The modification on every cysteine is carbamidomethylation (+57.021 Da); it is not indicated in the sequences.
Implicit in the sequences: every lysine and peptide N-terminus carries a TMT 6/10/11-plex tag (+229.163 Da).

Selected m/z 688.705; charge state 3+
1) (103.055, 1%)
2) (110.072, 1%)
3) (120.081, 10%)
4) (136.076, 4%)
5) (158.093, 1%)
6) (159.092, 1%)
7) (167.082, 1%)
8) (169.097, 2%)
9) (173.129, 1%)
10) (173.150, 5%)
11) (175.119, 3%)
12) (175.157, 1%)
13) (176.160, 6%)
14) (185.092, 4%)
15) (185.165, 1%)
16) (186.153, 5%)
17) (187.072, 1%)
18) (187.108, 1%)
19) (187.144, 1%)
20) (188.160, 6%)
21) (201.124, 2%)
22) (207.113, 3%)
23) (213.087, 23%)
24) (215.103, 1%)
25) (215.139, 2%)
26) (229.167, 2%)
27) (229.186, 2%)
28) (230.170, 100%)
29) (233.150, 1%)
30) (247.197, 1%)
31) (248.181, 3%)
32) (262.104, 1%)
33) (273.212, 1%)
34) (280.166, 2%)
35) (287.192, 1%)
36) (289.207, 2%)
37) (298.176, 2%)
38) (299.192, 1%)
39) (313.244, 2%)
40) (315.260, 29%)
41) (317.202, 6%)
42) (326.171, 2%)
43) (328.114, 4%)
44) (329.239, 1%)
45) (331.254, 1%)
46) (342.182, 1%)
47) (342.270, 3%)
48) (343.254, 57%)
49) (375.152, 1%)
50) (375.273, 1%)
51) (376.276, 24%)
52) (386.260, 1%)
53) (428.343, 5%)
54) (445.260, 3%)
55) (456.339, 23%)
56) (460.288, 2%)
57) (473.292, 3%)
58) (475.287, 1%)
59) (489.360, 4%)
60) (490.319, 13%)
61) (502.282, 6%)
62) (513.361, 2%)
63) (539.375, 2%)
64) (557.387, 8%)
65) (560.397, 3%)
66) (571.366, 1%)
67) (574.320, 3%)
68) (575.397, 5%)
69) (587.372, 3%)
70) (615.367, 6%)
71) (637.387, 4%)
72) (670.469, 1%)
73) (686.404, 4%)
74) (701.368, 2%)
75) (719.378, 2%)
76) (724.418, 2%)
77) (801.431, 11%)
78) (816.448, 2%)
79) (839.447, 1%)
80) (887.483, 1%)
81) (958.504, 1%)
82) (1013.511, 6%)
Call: SQGLADPDIVDSFNK - 0.99
Formula: C85[13C]8H148N20[15N]2O30; Theoretical neutral mass: 2063.0941 Da; Backbone bonds with an ion: 12 of 14; Precursor neutral mass: 2063.093 Da; Order not fixed by the main ion series: P7-D8, I9-V10
Assignments:
- 120.081: Imm-F
- 230.170: intact tag
- 289.207: a(1)
- 317.202: b(1)
- 326.171: int PDI
- 328.114: int DPD
- 376.276: y(1)
- 445.260: b(2)
- 473.292: y(2)-NH3
- 490.319: y(2)
- 502.282: b(3)
- 587.372: a(4)
- 615.367: b(4)
- 637.387: y(3)
- 686.404: b(5)
- 724.418: y(4)
- 801.431: b(6)
- 839.447: y(5)
- 1013.511: b(8)

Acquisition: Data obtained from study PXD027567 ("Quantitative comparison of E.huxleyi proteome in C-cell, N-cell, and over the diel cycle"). Organism: Emiliania huxleyi. Proteolysis: trypsin. The measurements used Q Exactive HF as the mass spectrometer and HCD for fragmentation.